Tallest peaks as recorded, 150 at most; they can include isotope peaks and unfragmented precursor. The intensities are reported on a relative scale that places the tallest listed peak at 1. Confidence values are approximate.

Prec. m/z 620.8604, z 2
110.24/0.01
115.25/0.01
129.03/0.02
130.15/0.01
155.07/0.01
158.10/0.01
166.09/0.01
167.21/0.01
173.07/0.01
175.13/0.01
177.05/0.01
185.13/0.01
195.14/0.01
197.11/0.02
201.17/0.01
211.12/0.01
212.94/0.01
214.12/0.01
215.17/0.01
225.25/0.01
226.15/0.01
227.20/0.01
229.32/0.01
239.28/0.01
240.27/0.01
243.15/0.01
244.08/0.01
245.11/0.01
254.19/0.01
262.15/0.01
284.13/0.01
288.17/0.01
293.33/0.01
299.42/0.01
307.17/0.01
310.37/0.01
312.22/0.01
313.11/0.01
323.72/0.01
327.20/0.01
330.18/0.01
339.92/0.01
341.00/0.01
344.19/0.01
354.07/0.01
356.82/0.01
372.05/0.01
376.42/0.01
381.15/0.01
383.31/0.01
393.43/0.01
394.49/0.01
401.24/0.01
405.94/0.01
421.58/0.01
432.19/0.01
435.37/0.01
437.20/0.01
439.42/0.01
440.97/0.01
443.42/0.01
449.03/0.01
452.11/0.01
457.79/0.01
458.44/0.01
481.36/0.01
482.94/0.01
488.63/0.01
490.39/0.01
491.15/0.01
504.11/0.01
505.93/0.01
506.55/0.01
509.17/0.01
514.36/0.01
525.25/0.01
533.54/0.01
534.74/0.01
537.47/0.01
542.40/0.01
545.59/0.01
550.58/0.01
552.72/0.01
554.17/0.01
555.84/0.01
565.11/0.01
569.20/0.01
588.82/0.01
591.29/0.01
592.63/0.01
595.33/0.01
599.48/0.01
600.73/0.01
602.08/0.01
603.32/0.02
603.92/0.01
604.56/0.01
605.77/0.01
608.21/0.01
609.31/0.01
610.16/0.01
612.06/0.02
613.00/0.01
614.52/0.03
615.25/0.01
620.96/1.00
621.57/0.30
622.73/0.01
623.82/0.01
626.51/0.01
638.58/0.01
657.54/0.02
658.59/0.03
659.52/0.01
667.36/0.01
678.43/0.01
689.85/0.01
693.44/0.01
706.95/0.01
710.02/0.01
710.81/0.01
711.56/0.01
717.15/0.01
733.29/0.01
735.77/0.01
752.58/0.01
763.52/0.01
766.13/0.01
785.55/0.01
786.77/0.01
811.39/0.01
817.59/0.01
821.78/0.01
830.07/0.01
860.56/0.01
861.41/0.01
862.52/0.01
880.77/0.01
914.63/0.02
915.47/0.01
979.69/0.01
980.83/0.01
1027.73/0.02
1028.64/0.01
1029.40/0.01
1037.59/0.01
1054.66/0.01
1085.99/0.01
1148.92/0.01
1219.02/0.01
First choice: GRLPTINQVSR - 0.99
Elemental formula: C52H93N19O16 | Theoretical neutral mass: 1239.7048 Da | Error: +1.2 ppm | Protein match: Phosphoenolpyruvate carboxylase (ppc, A0A1S1P929) | Residues: 872-882 | Order taken from the database: G1-R2, Q8-V9
Peak assignments: y1 175.13; y2 262.15; y5 603.32; y7 817.59; y8 914.63; y8^2 457.79; y9 1027.73; y9^2 514.36; b2 214.12; b3 327.20; b5 525.25; b7 752.58; y1-NH3 158.10; y2-NH3 245.11; y3-NH3 344.19; b2-NH3 197.11; precursor-H2O^2 612.06; y8 13C 915.47; y9 13C 1028.64

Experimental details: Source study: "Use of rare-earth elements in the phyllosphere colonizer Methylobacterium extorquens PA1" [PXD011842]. Sample source (organism): Methylorubrum extorquens PA1. Conditions of this sample: strain: PA1; material: bacterial cells. The peptides come from proteins digested with trypsin. The instrument was Orbitrap Fusion, and the fragmentation method was HCD. Fragment tolerance: 0.5 m/z.